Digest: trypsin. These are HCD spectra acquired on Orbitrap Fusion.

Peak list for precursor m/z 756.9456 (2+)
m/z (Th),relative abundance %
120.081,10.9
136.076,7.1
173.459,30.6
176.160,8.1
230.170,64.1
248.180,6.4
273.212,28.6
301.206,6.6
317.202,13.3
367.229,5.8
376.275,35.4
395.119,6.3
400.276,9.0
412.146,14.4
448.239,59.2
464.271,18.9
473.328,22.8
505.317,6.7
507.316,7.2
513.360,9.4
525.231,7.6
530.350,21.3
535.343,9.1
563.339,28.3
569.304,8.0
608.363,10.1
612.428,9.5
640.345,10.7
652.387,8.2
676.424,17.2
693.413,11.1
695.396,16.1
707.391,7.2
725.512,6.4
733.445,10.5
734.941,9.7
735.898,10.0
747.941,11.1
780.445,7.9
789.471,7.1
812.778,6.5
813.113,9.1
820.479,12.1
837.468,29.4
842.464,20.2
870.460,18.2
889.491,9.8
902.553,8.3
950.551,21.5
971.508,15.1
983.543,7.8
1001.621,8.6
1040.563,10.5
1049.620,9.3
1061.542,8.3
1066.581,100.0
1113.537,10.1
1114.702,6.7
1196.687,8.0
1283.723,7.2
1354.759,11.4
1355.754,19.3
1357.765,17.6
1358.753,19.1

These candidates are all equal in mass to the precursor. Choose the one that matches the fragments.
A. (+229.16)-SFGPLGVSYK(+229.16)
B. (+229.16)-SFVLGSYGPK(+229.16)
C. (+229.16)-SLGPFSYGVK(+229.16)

(+229.16)-SFVLGSYGPK(+229.16), option B. For the b and y ions, the match counts are 5 for A, 17 for B and 3 for C.

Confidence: secure
Matched peaks: tag ion at 230.170, y1 at 376.275, y6 at 837.468, b3 at 563.339, y2 at 473.328, y7 at 950.551, y3 at 530.350, b2 at 464.271, b4 at 676.424, b1 at 317.202, b6 at 820.479, y4 at 693.413, precursor-H2O++ at 747.941, imm F at 120.081, b5 at 733.445, b8 at 1040.563, y8 at 1049.620, a3 at 535.343, y9 at 1196.687, y5 at 780.445, b7 at 983.543, imm Y at 136.076
Probable second peptide in the scan: (+229.16)-AVIVLNEGIK(+229.16)/2 at m/z 757.49, with b2 at 400.276, b3 at 513.360, b4 at 612.428, b5 at 725.512, y5 at 789.471, y6 at 902.553, y7 at 1001.621, y8 at 1114.702